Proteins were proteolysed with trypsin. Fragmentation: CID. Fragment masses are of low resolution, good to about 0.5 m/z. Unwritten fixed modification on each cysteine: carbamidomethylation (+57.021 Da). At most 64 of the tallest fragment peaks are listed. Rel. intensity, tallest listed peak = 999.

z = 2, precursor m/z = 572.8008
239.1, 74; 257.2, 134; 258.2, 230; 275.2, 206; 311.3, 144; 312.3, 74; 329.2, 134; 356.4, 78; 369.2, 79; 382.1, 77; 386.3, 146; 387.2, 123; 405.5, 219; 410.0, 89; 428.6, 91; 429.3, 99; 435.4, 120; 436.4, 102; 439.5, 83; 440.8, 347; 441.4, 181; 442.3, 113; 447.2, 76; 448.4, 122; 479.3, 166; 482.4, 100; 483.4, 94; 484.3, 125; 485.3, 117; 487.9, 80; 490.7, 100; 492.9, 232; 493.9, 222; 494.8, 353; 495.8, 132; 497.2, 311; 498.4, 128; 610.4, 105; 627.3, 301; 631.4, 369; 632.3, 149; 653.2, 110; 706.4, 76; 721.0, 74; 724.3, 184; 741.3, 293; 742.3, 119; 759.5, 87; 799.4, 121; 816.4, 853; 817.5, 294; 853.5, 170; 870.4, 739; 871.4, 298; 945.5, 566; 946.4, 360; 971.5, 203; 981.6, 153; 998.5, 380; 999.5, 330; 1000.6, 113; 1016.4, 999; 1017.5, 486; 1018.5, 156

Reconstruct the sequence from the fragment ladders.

Precursor (2+) at m/z 572.8008: neutral mass 1143.587 Da.

Stepping through the y ions from the C-terminus, beginning from water plus a proton (19.018):
y2 275.2: +256.2 = tentatively K/Q + K/Q
y? 631.4: +356.2 = a gap, left open
y? 759.5: +128.1 = K/Q
y? 816.4: +56.9 = G
y? 945.5: +129.1 = E
y? 1016.4: +70.9 = A
Subtracting the last y ion from MH+: 128.2 = K/Q

Here is the b series, read from the N-terminus and starting from a proton (1.007):
b? 329.2: +328.2 = a gap, left open
b? 386.3: +57.1 = G
b? 627.3: +241.0 = a gap that may be K/Q + L/I (this step gives no order)
b? 741.3: +114.0 = N
b? 870.4: +129.1 = E
b? 998.5: +128.1 = K/Q
Between the last b ion and the whole peptide (MH+ - H2O): 128.1 = K/Q

Across the two ladders, b 627.3 to the complement of y 631.4: 113.1 = L/I

The assignment is KAEGQLNEQK, and calculation gives its mass as 1143.588 Da. The ladders do not distinguish L from I or K from Q.

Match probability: 99%
Peak labels:
257.2 y2-H2O
275.2 y2
311.3 b3-H2O
329.2 b3
369.2 b4-NH3
386.3 b4
610.4 b6-NH3
627.3 b6
631.4 y5
632.3 y5 iso1
724.3 b7-NH3
741.3 b7
759.5 y6
816.4 y7
817.5 y7 iso1
853.5 b8-NH3
870.4 b8
871.4 b8 iso1
945.5 y8
946.4 y8 iso1
998.5 b9
1016.4 y9
1017.5 y9 iso1